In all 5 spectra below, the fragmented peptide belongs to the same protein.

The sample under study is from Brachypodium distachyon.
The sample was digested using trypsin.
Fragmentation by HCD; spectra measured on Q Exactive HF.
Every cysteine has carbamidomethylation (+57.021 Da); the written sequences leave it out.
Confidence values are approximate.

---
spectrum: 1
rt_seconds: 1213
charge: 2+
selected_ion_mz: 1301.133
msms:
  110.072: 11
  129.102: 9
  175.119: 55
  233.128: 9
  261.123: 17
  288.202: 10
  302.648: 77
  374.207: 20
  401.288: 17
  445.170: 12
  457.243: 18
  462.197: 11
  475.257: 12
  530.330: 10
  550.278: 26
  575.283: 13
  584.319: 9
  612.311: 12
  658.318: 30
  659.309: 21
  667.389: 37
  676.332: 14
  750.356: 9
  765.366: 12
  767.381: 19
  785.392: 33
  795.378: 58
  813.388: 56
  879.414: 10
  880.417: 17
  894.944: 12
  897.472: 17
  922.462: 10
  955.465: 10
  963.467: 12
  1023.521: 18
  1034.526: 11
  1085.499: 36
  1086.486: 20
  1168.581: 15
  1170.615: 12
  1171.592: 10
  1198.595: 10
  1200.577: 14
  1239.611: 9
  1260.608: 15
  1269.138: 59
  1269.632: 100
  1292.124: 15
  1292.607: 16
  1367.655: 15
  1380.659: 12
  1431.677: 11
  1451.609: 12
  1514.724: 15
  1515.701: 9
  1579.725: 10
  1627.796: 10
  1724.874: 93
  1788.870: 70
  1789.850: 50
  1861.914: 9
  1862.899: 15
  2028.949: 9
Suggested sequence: NSPYLTHPIFSM[Oxidation]YHTEHELLR, 0.99
Fragment ions: 1269.63 prec-CH4SO²⁺+i, 1724.87 y14-CH4SO, 1788.87 y14, 1269.14 prec-CH4SO²⁺, 795.38 b7-H2O, 813.39 b7, 175.12 y1, 667.39 y5, 785.39 a7, 658.32 b6-H2O, 659.31 b6-NH3, 374.21 int PYL, 1023.52 b9, 261.12 int PY, 897.47 y7, 401.29 y3, 1292.61 prec-NH3²⁺, 1292.12 prec-H2O²⁺, 1200.58 y19²⁺, 676.33 b6, 575.28 b5, 612.31 int PYLTH, 963.47 y15²⁺, 894.94 y14²⁺, 445.17 b4-NH3, 475.26 int PYLT, 1170.62 b10, 462.20 b4, 110.07 imm(H), 1431.68 y11, 1034.53 y8, 288.20 y2, 530.33 y4, 233.13 int PY-CO, 1239.61 b11-H2O

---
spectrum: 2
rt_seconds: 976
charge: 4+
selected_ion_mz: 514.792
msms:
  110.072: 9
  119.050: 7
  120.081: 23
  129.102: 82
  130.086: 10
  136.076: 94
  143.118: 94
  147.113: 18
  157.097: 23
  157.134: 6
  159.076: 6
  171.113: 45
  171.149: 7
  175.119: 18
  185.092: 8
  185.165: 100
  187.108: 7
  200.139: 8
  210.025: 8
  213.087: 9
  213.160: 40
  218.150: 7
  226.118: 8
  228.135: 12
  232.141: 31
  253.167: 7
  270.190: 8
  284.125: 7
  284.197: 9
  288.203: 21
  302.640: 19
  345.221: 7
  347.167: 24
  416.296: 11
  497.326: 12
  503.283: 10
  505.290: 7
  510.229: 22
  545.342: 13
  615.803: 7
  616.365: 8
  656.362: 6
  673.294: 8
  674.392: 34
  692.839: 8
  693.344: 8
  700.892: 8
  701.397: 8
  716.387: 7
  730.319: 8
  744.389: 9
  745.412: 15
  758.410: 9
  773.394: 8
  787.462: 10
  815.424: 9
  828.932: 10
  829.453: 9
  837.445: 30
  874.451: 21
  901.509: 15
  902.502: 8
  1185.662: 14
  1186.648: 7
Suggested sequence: IVAVGTDSKGNINIEELRK, 0.99
Fragment ions: 185.17 a2, 129.10 y1-H2O, 213.16 b2, 837.45 y15²⁺, 147.11 y1, 901.51 y7, 1185.66 y10, 545.34 y4, 228.14 int AVG, 416.30 y3, 130.09 y1-NH3, 828.93 y15-NH3²⁺, 787.46 y6, 284.20 b3, 758.41 y13²⁺, 200.14 y3-NH3²⁺, 701.40 y12²⁺+i, 700.89 y12²⁺, 656.36 b7
Likely also present: VGFVFREHGNSPGYYDGR/4 at m/z 515.00, with 157.10 b2, 175.12 y1, 232.14 y2, 347.17 y3, 510.23 y4, 673.29 y5, 730.32 y6

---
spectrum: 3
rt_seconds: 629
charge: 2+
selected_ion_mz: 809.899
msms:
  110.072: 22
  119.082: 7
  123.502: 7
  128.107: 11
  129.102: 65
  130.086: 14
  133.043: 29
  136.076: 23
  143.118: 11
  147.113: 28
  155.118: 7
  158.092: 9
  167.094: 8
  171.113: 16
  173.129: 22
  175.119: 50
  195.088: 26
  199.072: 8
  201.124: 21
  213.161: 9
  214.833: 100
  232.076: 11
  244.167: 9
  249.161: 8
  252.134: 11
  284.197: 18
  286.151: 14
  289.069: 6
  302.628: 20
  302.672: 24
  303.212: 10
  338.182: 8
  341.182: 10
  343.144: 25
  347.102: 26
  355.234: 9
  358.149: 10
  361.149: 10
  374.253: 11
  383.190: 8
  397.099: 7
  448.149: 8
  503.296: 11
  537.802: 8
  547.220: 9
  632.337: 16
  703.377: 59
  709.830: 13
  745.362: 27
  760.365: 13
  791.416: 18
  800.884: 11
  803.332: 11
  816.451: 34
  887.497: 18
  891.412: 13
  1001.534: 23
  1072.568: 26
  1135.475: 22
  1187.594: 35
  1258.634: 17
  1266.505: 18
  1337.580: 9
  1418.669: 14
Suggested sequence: VTCADANAIAEEARK, 0.99
Fragment ions: 129.10 y1-H2O, 703.38 y6, 1187.59 y11, 816.45 y7, 133.04 imm(C(cam)), 147.11 y1, 347.10 int CAD, 1072.57 y10, 343.14 b3-H2O, 1001.53 y9, 173.13 a2, 201.12 b2, 887.50 y8, 1258.63 y12, 632.34 y5, 130.09 y1-NH3, 1418.67 y13, 760.37 y14²⁺, 709.83 y13²⁺, 503.30 y4, 800.88 prec-H2O²⁺, 803.33 b8, 374.25 y3, 361.15 b3, 303.21 y2, 547.22 b5, 448.15 int TCAD

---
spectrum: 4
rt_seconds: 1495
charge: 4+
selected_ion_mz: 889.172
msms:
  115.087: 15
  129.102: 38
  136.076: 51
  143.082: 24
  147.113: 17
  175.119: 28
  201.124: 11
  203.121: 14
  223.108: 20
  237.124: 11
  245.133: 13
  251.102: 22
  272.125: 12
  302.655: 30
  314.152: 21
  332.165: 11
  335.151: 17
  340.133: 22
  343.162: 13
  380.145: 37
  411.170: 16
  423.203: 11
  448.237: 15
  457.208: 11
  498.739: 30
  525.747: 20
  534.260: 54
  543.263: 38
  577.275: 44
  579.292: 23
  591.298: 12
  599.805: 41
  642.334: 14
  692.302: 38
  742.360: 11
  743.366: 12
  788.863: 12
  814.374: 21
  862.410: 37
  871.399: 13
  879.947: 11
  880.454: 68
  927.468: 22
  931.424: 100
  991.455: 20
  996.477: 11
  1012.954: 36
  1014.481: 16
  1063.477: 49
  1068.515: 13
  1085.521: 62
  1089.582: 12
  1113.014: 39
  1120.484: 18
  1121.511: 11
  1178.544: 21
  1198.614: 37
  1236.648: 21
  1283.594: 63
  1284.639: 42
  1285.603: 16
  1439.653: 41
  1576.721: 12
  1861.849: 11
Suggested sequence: AAEANKDNLSALMVTYPSTHGVYEEGIDEICR, 0.99
Fragment ions: 931.42 y16²⁺, 1085.52 b11, 534.26 b11-H2O²⁺, 136.08 imm(Y), 1063.48 y18²⁺, 577.28 y4, 599.81 b12²⁺, 1439.65 y12, 1113.01 y19²⁺, 692.30 y5, 543.26 b11²⁺, 862.41 y7, 1198.61 b12, 1012.95 y17²⁺, 498.74 b10-H2O²⁺, 175.12 y1, 143.08 b2, 579.29 int PSTHGV, 927.47 b9, 1178.54 y20²⁺, 314.15 int MVT-H2O, 814.37 b8, 991.46 y8, 1120.48 y9, 335.15 y2, 1014.48 b10, 448.24 y3, 115.09 a2, 245.13 int LM, 1068.52 b11-NH3, 343.16 b4, 1576.72 y13, 272.13 b3, 591.30 b12-NH3²⁺, 788.86 y13²⁺, 457.21 b5, 332.17 int MVT, 1861.85 y16, 423.20 y7-NH3²⁺, 201.12 int LS, 996.48 b10-H2O

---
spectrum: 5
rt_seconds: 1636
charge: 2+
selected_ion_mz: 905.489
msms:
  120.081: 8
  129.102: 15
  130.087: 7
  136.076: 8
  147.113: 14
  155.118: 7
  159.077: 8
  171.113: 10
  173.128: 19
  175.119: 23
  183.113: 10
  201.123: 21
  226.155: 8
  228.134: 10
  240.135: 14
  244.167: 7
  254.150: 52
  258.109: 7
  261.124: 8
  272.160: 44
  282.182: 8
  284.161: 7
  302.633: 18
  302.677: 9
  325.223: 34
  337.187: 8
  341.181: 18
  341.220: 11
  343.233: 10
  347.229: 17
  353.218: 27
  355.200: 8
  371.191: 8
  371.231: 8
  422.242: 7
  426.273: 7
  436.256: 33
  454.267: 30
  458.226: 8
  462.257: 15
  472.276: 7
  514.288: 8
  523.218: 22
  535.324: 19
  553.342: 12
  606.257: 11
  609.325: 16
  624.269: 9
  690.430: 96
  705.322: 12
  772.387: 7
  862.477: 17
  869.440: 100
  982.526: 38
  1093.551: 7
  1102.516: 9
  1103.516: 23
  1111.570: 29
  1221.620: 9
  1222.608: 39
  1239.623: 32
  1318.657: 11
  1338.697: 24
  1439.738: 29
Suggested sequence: LGTVTVQELPYFDTVK, 0.99
Fragment ions: 869.44 y7, 254.15 b3-H2O, 272.16 b3, 1222.61 y10-NH3, 982.53 y8, 1239.62 y10, 454.27 b5-H2O, 1111.57 y9, 1439.74 y12, 353.22 b4-H2O, 1338.70 y11, 523.22 int PYFD, 201.12 int TV, 173.13 int TV-CO, 347.23 y3, 609.33 y5, 462.26 y4, 129.10 y1-H2O, 147.11 y1, 228.13 int VQ, 183.11 int TV-H2O, 343.23 a4, 171.11 b2, 1221.62 y10-H2O, 624.27 int PYFDT, 120.08 imm(F), 371.23 b4, 261.12 int PY, 458.23 int TVQE, 159.08 int GT, 136.08 imm(Y), 371.19 int QEL, 258.11 int QE, 472.28 b5, 244.17 a3, 772.39 y6, 1093.55 y9-H2O, 130.09 y1-NH3

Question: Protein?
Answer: Glycine cleavage system P protein (LOC100845191, I1HQW3).

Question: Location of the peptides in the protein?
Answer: LGTVTVQELPYFDTVK (437-452), VTCADANAIAEEARK (453-467), NSPYLTHPIFSMYHTEHELLR (528-548), IVAVGTDSKGNINIEELRK (677-695), AAEANKDNLSALMVTYPSTHGVYEEGIDEICR (696-727).

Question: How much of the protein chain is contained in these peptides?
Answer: The coverage comes to 103 of 1033 residues, or 10%.